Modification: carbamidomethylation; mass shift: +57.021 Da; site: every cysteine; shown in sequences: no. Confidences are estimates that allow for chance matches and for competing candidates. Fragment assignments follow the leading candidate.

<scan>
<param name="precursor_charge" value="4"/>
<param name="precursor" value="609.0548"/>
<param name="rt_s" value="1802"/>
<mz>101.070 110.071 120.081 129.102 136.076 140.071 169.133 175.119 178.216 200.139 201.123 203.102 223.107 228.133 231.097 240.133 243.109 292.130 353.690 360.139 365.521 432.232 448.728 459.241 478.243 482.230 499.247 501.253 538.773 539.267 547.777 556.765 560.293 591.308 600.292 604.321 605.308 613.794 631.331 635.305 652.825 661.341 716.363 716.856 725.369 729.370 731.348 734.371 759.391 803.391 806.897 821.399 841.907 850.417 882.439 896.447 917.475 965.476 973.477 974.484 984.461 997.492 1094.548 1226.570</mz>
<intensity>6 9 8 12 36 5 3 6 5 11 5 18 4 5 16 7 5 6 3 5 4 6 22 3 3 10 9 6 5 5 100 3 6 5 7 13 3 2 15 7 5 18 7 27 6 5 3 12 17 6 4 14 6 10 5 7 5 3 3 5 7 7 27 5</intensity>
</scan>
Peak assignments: [(175.119, "y1"), (432.232, "y3"), (560.293, "y4"), (631.331, "y5"), (759.391, "y6"), (896.447, "y7"), (448.728, "y7^2+"), (997.492, "y8"), (499.247, "y8^2+"), (1094.548, "y9"), (547.777, "y9^2+"), (365.521, "y9^3+"), (604.321, "y10^2+"), (661.341, "y11^2+"), (725.369, "y12^2+"), (806.897, "y13^2+"), (850.417, "y14^2+"), (973.477, "y16^2+"), (231.097, "b2"), (360.139, "b3"), (635.305, "b5"), (734.371, "b6"), (821.399, "b7"), (984.461, "b8"), (556.765, "b9^2+"), (1226.570, "b10"), (613.794, "b10^2+"), (538.773, "y9-18^2+"), (539.267, "y9-17^2+"), (652.825, "y11-17^2+"), (716.856, "y12-17^2+"), (841.907, "y14-17^2+"), (716.363, "b6-18"), (803.391, "b7-18"), (203.102, "a2"), (200.139, "NI-28 internal"), (228.133, "NI internal"), (243.109, "QN internal"), (292.130, "YQ internal"), (101.070, "imm Q"), (110.071, "imm H"), (120.081, "imm F"), (136.076, "imm Y")]
Interpretation: TEEKFVSYQNIPTHQAQAWR [0.99]
PTMs: none; Share of listed intensity explained: 83%; Backbone bonds with an ion: 17 of 19; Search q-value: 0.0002; Residues whose order the peaks leave open: T1-E2, A18-W19

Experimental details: The sample: run type: standard; material: synthetic tryptic peptide pool. How were the spectra acquired? On Orbitrap Fusion ETD, using HCD. Source: synthetic peptides.